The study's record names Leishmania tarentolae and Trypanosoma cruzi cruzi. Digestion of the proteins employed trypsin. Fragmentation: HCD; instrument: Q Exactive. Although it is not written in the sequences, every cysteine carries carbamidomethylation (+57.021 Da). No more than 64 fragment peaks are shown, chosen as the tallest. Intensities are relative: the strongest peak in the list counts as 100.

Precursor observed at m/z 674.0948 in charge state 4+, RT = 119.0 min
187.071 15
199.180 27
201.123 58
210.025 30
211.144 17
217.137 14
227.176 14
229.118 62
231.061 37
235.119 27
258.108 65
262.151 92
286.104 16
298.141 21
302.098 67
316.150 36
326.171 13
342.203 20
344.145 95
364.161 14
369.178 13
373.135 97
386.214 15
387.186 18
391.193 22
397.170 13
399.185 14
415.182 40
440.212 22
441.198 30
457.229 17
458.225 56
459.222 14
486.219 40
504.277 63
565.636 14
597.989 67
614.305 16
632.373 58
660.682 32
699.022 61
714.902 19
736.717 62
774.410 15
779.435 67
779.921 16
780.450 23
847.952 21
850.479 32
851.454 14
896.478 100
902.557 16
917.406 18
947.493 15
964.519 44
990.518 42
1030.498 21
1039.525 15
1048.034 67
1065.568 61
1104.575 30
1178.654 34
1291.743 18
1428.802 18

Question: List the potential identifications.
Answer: AADDLLDSTPHEHLLTNAFKLESR, 0.99

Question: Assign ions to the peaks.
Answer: 187.071: int. AD, 199.180: int. LL-CO, 201.123: int. DL-CO, 227.176: int. LL, 229.118: int. DL, 231.061: int. DD, 235.119: int. PH, 258.108: b3, 262.151: y2, 298.141: int. LDS-H2O, 302.098: int. ADD, 316.150: int. LDS, 342.203: int. DLL, 344.145: int. DDL, 364.161: int. PHE, 373.135: b4, 391.193: y3, 415.182: int. ADDL, 457.229: int. DDLL, 458.225: a5, 486.219: b5, 504.277: y4, 565.636: y14^3+, 597.989: y15^3+, 614.305: int. PHEHL, 632.373: y5, 660.682: y17^3+, 699.022: y18^3+, 714.902: y12^2+, 736.717: y19^3+, 774.410: y20^3+, 779.435: y6, 847.952: y14^2+, 850.479: y7, 896.478: y15^2+, 947.493: y8-NH3, 964.519: y8, 990.518: y17^2+, 1039.525: y18-NH3^2+, 1048.034: y18^2+, 1065.568: y9, 1104.575: y19^2+, 1178.654: y10, 1291.743: y11, 1428.802: y12